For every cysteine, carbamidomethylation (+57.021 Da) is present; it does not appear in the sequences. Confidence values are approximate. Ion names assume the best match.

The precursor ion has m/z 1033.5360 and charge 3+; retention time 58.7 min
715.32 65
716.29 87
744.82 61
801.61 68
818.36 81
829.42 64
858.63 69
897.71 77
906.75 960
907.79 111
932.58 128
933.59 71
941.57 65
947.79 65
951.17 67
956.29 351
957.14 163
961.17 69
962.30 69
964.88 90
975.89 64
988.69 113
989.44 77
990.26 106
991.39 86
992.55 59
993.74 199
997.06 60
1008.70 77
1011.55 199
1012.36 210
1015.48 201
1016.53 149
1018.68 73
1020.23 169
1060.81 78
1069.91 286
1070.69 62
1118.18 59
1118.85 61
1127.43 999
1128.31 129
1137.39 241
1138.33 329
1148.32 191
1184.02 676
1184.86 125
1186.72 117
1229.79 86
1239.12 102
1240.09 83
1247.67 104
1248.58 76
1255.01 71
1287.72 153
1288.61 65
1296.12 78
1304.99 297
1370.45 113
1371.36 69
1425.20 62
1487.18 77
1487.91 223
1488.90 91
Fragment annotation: 988.69 is y9, 906.75 is y17²⁺, 956.29 is y18²⁺ +V, 1020.23 is y19²⁺ +Q, 1069.91 is y20²⁺ +V, 1127.43 is y21²⁺ +D, 1184.02 is y22²⁺ +I, 1247.67 is y23²⁺ +Q, 1370.45 is y25²⁺ +MN, 1287.72 is b11, 716.29 is b6-NH3, 829.42 is b7-NH3, 818.36 is y7 or a7, 1304.99 is y24²⁺ or b24²⁺, 1288.61 is b11 M+1
Peptide call: TEEMNQIDVQVPEVGDVVKGIVTKVEDK, probability 90%
Elemental formula: C133H224N34O48S | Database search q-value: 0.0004 | Protein: Small ribosomal subunit protein bS1 homolog (ypfD, P38494) | Protein positions: 2-29 | Protein's organism: Bacillus subtilis | Measured neutral mass: 3097.586 Da | Residues whose order the peaks leave open: T1-E3, M4-N5, P12-K19, G20-K28

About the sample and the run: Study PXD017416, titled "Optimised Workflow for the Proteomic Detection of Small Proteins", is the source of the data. The sample originates from Bacillus subtilis subsp. subtilis str. 168. Conditions of this sample: strain: 168 trp+; material: cells (intracellular proteins); extract: Arg-C digest; method: LTQ Orbitrap Elite, CID. Fragmented using CID. Expect fragment mass errors of up to 0.5 m/z.